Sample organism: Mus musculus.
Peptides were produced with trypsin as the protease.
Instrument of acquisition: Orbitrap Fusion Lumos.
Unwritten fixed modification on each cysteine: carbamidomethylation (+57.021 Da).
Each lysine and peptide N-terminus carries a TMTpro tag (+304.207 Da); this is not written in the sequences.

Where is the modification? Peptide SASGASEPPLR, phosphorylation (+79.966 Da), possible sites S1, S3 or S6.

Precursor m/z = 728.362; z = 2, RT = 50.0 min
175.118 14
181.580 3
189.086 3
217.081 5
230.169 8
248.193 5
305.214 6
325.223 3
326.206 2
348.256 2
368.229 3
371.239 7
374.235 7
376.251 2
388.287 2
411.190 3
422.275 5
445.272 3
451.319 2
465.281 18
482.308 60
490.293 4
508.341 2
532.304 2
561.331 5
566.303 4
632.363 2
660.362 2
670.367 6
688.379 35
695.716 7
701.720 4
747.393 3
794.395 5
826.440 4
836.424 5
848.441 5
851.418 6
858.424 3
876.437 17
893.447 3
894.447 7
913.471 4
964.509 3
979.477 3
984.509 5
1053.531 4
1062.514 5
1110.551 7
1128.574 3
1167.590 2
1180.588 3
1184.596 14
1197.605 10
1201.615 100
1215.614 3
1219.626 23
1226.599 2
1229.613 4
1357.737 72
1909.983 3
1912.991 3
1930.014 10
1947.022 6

With the modification on S1 there is a fit to y9 at 913.471 and y10 at 984.509; with it on S3 there is not. ion(s): y8 at 826.440, y9 at 913.471 and y10 at 984.509 | fits: S1 | does not fit: S6. It sits on S1: S[+79.9663]ASGASEPPLR.

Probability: 99%
Annotation: y1 175.118, tag ion 305.214, y3-NH3 368.229, b2-H3PO4 445.272, y4-NH3 465.281, y4 482.308, b3-H3PO4 532.304, b5-H3PO4 660.362, b6-H3PO4 747.393, y8 826.440, b7-H3PO4 876.437, y9 913.471, y10 984.509